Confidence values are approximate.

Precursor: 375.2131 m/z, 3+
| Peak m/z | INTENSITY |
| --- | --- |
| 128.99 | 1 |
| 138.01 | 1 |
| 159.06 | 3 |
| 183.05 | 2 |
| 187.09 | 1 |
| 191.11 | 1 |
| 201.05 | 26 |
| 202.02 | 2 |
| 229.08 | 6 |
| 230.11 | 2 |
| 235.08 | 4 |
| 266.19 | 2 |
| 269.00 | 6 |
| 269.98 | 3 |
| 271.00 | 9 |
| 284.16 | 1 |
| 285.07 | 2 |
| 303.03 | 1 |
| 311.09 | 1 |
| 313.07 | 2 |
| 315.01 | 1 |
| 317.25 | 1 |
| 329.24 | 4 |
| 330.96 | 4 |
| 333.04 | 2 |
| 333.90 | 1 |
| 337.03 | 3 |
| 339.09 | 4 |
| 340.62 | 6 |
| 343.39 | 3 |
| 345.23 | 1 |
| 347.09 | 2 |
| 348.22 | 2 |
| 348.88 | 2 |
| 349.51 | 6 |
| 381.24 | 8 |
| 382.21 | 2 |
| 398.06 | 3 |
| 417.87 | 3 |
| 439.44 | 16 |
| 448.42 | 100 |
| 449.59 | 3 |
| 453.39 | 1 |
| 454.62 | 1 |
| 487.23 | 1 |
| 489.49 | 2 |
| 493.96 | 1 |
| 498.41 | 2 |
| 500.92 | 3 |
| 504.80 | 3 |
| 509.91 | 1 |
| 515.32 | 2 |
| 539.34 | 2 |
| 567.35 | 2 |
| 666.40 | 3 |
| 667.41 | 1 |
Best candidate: DLTKVWPHK
How sure: very high
Modified residues: none; Chemical formula: C53H82N14O13; Precursor mass error: -1.0 ppm; Share of listed intensity explained: 64%; Order not shown by the fragments: T3-K4, V5-W6, P7-H8
Assignments:
ion	m/z
y3	381.24
y5	666.40
y7^2	448.42
y8^2	504.80
b2	229.08
b8^2	489.49
y7-18^2	439.44
b5-17^2	271.00
a2	201.05
imm W	159.06
y3+i	382.21
y5+i	667.41

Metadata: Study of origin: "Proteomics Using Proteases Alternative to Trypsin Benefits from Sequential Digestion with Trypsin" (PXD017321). Sample from Schizosaccharomyces pombe OY26. Sample conditions: strain: oy26; material: whole cell lysate; extract: in-gel digest with AspN. enzyme=Asp-N. How were the spectra acquired? On LTQ Orbitrap Elite, using CID. Fragment masses are of low resolution, good to about 0.5 m/z.